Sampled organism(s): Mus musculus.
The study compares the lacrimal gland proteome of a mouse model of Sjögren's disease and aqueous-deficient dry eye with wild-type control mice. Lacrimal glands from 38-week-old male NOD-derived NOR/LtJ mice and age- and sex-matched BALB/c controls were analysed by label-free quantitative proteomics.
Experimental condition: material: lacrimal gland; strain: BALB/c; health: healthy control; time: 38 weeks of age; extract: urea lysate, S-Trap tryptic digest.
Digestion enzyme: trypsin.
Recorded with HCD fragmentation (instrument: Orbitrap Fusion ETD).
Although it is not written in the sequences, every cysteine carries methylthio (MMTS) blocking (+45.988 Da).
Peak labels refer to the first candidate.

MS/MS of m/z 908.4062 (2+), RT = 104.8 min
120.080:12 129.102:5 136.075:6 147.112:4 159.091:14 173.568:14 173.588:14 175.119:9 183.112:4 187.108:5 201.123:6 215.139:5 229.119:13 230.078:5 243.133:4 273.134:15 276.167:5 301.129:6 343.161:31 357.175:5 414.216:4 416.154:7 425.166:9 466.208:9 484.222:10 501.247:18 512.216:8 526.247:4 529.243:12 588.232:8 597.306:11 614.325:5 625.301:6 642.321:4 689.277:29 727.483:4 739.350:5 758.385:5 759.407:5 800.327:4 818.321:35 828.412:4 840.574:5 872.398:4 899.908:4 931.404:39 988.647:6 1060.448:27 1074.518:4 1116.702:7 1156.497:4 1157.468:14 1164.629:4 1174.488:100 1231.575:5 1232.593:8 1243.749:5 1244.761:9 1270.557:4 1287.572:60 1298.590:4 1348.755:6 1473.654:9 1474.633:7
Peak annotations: y1 at 175.119, y2 at 276.167, y3 at 425.166, y4 at 588.232, y5 at 689.277, y6 at 818.321, y7 at 931.404, y7^2+ at 466.208, y8 at 1060.448, y9 at 1174.488, y10 at 1287.572, y11 at 1473.654, b2 at 229.119, b3 at 343.161, b4 at 529.243, b5 at 642.321, y9-NH3 at 1157.468, y10-NH3 at 1270.557, b4-NH3 at 512.216, b5-NH3 at 625.301, b6-NH3 at 739.350, a2 at 201.123, a4 at 501.247, int(EL-CO) at 215.139, int(DN) at 230.078, int(EL) at 243.133, int(NW-CO) at 273.134, int(NW) at 301.129, int(LNE) at 357.175, int(NWL) at 414.216, int(DNW) at 416.154, Y immonium at 136.075, W immonium at 159.091
Best hit: LDNWLNELETYCTR
ID confidence: almost certain, 99%
Calculated monoisotopic mass: 1814.7968 Da; Cleavages seen: 12 of 13; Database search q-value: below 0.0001; Species: Mus musculus; Residues whose order the peaks leave open: L1-D2